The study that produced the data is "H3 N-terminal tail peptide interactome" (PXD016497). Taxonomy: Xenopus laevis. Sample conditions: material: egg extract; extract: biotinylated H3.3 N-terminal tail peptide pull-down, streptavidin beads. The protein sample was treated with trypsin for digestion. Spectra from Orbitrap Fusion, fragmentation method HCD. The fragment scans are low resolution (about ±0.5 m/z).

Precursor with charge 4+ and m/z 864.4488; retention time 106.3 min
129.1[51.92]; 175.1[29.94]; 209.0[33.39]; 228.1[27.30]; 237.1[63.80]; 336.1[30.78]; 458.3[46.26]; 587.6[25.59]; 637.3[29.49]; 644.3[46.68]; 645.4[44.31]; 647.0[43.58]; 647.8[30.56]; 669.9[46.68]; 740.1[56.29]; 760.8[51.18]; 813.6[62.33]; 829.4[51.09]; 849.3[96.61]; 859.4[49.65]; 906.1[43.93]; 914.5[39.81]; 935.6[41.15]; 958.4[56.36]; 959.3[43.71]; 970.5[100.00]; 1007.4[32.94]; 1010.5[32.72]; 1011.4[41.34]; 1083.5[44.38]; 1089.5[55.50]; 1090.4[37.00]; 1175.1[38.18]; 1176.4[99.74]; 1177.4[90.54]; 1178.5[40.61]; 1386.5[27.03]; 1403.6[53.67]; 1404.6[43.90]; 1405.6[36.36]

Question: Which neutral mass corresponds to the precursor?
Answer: Subtract 1.00728 from the m/z and multiply the result by 4: 3453.766 Da.

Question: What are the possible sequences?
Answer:
* HVVLGTQQFKPNEFANQINLSMENAWGILR [confident, 99%]

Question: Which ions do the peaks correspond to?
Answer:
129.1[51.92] n/a; 175.1[29.94] y1; 209.0[33.39] a2; 228.1[27.30] n/a; 237.1[63.80] b2; 336.1[30.78] b3; 458.3[46.26] y4; 587.6[25.59] n/a; 637.3[29.49] n/a; 644.3[46.68] y5; 645.4[44.31] n/a; 647.0[43.58] b17^3+; 647.8[30.56] n/a; 669.9[46.68] n/a; 740.1[56.29] b13^2+; 760.8[51.18] n/a; 813.6[62.33] b14^2+; 829.4[51.09] y7; 849.3[96.61] b15^2+; 859.4[49.65] n/a; 906.1[43.93] b16^2+; 914.5[39.81] n/a; 935.6[41.15] n/a; 958.4[56.36] y8; 959.3[43.71] y8 M+1; 970.5[100.00] n/a; 1007.4[32.94] n/a; 1010.5[32.72] b9; 1011.4[41.34] n/a; 1083.5[44.38] b19^2+; 1089.5[55.50] y9; 1090.4[37.00] y9 M+1; 1175.1[38.18] n/a; 1176.4[99.74] y10; 1177.4[90.54] y10 M+1; 1178.5[40.61] n/a; 1386.5[27.03] y12-17; 1403.6[53.67] y12; 1404.6[43.90] y12 M+1; 1405.6[36.36] n/a

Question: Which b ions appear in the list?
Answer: b2, b3, b9, b13, b14, b15, b16, b17 and b19.